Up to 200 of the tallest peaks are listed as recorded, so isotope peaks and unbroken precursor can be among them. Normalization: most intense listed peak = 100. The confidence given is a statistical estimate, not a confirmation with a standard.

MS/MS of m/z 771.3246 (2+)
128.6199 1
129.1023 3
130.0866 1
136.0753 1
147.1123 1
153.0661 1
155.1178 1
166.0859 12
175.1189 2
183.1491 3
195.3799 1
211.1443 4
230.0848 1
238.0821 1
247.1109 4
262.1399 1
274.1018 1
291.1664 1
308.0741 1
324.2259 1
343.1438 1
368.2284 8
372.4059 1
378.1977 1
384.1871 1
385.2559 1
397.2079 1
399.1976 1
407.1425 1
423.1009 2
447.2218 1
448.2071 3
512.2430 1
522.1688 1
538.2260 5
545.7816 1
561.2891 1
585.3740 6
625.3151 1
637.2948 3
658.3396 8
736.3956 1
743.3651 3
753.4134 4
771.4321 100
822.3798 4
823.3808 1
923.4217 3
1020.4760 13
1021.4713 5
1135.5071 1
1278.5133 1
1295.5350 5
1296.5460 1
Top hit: VM(ox)C(cam)DPTGQVC(cam)SSGK
P(correct): 99%
Molecular formula: C59H100N18O24S3
Mass error: +1.7 ppm
Matched intensity: 26%
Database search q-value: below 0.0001
Neutral mass: 1540.635 Da
Marked peaks: 147.1123 (y1+); 291.1664 (y3+); 378.1977 (y4+); 538.2260 (y5+); 637.2948 (y6+); 822.3798 (y8+); 923.4217 (y9+); 1020.4760 (y10+); 1135.5071 (y11+); 1295.5350 (y12+); 247.1109 (b2+); 407.1425 (b3+); 522.1688 (b4+); 129.1023 (y1-H2O+); 130.0866 (y1-NH3+); 1278.5133 (y12-NH3+); 343.1438 (b3-CH4SO+); 384.1871 (int PTGQ); 423.1009 (int M(ox)C(cam)D); 823.3808 (y8+ iso1); 1021.4713 (y10+ iso1); 1296.5460 (y12+ iso1)

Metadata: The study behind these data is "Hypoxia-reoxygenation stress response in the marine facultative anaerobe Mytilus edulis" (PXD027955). The sample originates from Mytilus edulis. Experimental condition: material: digestive gland mitochondria; extract: phosphoprotein enrichment; treatment: hypoxia-reoxygenation (10 min anoxia, 15 min reoxygenation). The digesting enzyme was trypsin. Acquisition instrument: Q Exactive.